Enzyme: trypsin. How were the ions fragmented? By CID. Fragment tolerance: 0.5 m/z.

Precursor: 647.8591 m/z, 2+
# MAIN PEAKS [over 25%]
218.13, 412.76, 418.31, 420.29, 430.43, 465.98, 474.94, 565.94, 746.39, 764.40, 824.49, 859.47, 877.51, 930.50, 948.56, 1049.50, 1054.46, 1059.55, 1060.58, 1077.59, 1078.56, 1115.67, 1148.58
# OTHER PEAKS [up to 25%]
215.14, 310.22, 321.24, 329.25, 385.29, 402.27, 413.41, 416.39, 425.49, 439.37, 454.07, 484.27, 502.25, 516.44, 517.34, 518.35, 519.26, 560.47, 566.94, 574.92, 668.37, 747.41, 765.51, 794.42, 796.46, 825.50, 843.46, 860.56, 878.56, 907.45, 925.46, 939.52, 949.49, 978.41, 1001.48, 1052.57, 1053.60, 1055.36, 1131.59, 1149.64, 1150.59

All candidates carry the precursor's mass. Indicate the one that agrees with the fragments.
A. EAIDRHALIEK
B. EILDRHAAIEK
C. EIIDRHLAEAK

C. The matched b and y ions number 4 for A, 10 for B and 15 for C.

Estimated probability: 99%
Identified fragments: 218.13 is y2 | 418.31 is y4 | 668.37 is y6 | 824.49 is y7 | 412.76 is y7²⁺ | 939.52 is y8 | 1052.57 is y9 | 764.40 is b6 | 877.51 is b7 | 948.56 is b8 | 474.94 is b8²⁺ | 1077.59 is b9 | 1148.58 is b10 | 746.39 is b6-H2O | 859.47 is b7-H2O | 930.50 is b8-H2O | 1059.55 is b9-H2O | 1131.59 is b10-NH3 | 215.14 is a2 | 765.51 is b6+i | 825.50 is y7+i | 860.56 is b7-H2O+i | 878.56 is b7+i | 949.49 is b8+i | 1078.56 is b9+i | 1149.64 is b10+i